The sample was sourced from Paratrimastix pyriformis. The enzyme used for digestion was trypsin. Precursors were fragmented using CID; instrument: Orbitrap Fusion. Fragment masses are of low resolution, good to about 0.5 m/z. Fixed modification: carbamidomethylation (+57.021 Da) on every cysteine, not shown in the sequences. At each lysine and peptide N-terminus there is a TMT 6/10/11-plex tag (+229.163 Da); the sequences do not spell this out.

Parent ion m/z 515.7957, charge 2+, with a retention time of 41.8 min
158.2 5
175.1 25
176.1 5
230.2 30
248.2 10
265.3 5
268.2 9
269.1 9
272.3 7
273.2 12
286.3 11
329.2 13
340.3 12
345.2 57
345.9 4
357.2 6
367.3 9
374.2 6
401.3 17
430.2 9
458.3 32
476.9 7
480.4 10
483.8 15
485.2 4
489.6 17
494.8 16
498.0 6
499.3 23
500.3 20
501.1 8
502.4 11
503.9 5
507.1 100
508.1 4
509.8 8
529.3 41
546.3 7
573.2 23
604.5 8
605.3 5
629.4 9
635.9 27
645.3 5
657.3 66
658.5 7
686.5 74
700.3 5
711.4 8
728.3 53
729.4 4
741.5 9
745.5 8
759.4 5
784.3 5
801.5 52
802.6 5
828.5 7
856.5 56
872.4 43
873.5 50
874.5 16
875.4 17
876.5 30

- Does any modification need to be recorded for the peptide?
  No reportable modification.

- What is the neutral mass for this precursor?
  1029.577 Da; that is (m/z − 1.00728) times 2.

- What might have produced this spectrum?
  DLAQAQR - firm, 99%

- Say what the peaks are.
  158.2  y1-NH3
175.1  y1
345.2  b1
357.2  y3-NH3
374.2  y3
430.2  a2
458.3  b2
485.2  y4-NH3
502.4  y4
507.1  precursor-H2O++
529.3  b3
573.2  y5
629.4  a4
657.3  b4
686.5  y6
711.4  b5-NH3
728.3  b5
729.4  b5 M+1
828.5  a6
856.5  b6

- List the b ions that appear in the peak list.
  b1, b2, b3, b4, b5 and b6.

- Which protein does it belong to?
  Uncharacterized protein (PAPYR_731, A0ABQ8UUB5), residues 424 to 430 (other genes whose proteins hold it: 3).

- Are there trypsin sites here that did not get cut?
  Zero.